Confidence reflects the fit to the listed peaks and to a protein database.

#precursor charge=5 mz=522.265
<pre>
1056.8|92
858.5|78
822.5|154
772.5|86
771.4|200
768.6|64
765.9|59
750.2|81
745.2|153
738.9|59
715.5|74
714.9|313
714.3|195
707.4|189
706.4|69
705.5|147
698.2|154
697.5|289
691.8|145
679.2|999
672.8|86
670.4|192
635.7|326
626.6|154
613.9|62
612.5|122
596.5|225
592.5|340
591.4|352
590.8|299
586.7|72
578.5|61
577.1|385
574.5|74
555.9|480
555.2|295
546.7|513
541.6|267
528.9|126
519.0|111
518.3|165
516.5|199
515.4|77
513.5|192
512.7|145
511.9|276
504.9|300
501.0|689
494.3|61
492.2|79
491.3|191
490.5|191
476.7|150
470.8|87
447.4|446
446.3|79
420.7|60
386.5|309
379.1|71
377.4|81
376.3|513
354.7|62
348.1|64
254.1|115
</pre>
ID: [+304.2071]-AAAPRPPGSAASGRPHDDTDSNR (confident, 99%)
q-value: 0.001; Protein: WAS/WASL-interacting protein family member 2 (Wipf2, Q6PEV3); Organism: Mus musculus; Observed mass: 2606.289 Da
Peak identities:
<pre>
1056.8|92 (y9)
858.5|78 (unassigned)
822.5|154 (y7)
772.5|86 (b5 iso1)
771.4|200 (b5)
768.6|64 (unassigned)
765.9|59 (unassigned)
750.2|81 (y14(2+))
745.2|153 (unassigned)
738.9|59 (unassigned)
715.5|74 (unassigned)
714.9|313 (unassigned)
714.3|195 (y13(2+))
707.4|189 (y6)
706.4|69 (unassigned)
705.5|147 (unassigned)
698.2|154 (unassigned)
697.5|289 (unassigned)
691.8|145 (unassigned)
679.2|999 (y12(2+))
672.8|86 (unassigned)
670.4|192 (unassigned)
635.7|326 (y11(2+))
626.6|154 (b11(2+) or y11-18(2+))
613.9|62 (unassigned)
612.5|122 (unassigned)
596.5|225 (unassigned)
592.5|340 (unassigned)
591.4|352 (unassigned)
590.8|299 (unassigned)
586.7|72 (unassigned)
578.5|61 (unassigned)
577.1|385 (unassigned)
574.5|74 (unassigned)
555.9|480 (unassigned)
555.2|295 (unassigned)
546.7|513 (unassigned)
541.6|267 (unassigned)
528.9|126 (y9(2+))
519.0|111 (parent-18(5+))
518.3|165 (b3 or b14(3+))
516.5|199 (unassigned)
515.4|77 (unassigned)
513.5|192 (unassigned)
512.7|145 (unassigned)
511.9|276 (b8(2+))
504.9|300 (unassigned)
501.0|689 (unassigned)
494.3|61 (unassigned)
492.2|79 (unassigned)
491.3|191 (unassigned)
490.5|191 (a3)
476.7|150 (unassigned)
470.8|87 (unassigned)
447.4|446 (b2)
446.3|79 (unassigned)
420.7|60 (unassigned)
386.5|309 (b5(2+))
379.1|71 (unassigned)
377.4|81 (unassigned)
376.3|513 (y3 or b1)
354.7|62 (unassigned)
348.1|64 (unassigned)
254.1|115 (unassigned)
</pre>

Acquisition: The specimen is from Mus musculus. Conditions of this sample: material: cerebellum; tmt mix: wild type and Fmr1 knockout. The proteins underwent trypsin digestion. MS/MS on Orbitrap Eclipse, fragmentation by HCD. MS2 resolution: low (0.5 m/z tolerance).